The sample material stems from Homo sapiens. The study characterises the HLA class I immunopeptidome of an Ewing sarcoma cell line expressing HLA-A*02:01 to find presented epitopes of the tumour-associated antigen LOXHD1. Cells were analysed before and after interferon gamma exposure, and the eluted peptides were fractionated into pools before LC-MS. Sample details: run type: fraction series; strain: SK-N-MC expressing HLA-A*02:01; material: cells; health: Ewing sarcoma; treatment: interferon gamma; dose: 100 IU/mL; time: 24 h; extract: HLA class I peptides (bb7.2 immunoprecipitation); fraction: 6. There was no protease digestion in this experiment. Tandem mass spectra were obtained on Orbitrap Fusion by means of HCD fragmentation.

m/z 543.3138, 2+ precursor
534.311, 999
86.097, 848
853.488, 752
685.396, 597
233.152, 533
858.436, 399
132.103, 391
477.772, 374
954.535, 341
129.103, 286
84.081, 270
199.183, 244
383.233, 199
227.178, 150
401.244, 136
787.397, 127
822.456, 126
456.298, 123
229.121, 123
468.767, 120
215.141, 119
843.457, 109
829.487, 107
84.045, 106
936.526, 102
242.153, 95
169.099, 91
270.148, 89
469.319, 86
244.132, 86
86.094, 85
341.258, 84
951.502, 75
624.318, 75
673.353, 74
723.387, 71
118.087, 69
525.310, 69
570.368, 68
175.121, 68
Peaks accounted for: y1 (132.10), y2 (233.15), y4 (401.24), b3 (341.26), b4 (469.32), b5 (570.37), b6 (685.40), b8 (853.49), b9 (954.54), b9(2+) (477.77), y2-H2O (215.14), y4-H2O (383.23), b9-H2O (936.53), b9-H2O(2+) (468.77), precursor-H2O(2+) (534.31), int PA (169.10), int LQ (242.15), int PAT (270.15), imm(Q-NH3) (84.05), imm(K-NH3) (84.08), imm(L/I) (86.10)
Proposed peptide: KVLQTDPATL (confidence 99%)
Bonds covered: 6 of 9
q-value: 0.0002
Protein: COMM domain-containing protein 2 (COMMD2, Q86X83)
Neutral mass: 1084.613 Da